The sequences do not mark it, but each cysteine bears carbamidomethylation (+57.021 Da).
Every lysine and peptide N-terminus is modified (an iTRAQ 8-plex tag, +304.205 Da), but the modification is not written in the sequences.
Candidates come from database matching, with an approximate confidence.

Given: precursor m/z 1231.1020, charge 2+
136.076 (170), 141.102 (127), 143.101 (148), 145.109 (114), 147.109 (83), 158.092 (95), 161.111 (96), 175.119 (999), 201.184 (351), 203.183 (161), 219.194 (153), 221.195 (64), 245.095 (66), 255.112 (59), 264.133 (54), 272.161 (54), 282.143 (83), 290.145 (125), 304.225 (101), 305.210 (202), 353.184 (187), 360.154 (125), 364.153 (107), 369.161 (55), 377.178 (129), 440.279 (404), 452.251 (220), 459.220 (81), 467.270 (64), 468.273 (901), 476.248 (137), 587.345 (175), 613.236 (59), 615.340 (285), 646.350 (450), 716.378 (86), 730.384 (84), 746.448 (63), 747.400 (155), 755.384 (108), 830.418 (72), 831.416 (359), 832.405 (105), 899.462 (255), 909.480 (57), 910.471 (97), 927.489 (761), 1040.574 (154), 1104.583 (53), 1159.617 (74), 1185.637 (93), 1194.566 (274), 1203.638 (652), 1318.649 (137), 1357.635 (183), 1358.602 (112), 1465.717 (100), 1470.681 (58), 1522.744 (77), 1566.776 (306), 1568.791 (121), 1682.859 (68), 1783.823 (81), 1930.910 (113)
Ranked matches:
1. YFTDTFDYLPM(+15.99)TAVVSDR, 99%
Molecular formula: C105[13C]7H165N24[15N]O35S
Theoretical neutral mass: 2460.1826 Da
Precursor error: +2.8 ppm
Share of listed intensity explained: 65%
Cleavages seen: 13 of 17
Fragment assignments:
136.08: Y immonium
158.09: y1-NH3
175.12: y1
245.10: internal PM(+15.99)
272.16: internal TAV
290.15: y2
305.21: cleaved tag
360.15: y3-NH3
377.18: y3
440.28: a1
459.22: y4-NH3
468.27: b1
476.25: y4
587.35: a2
615.34: b2
646.35: y6
716.38: b3
730.38: y7-NH3
747.40: y7
831.42: b4
927.49: y9-CH4SO
1040.57: y10-CH4SO
1104.58: y10
1194.57: b7
1203.64: y11-CH4SO
1357.64: b8
1470.68: b9
1566.78: y14-CH4SO

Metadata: The specimen is from Phaeodactylum tricornutum. Sample conditions: material: cells. Protease: trypsin. MS instrument: LTQ Orbitrap Velos.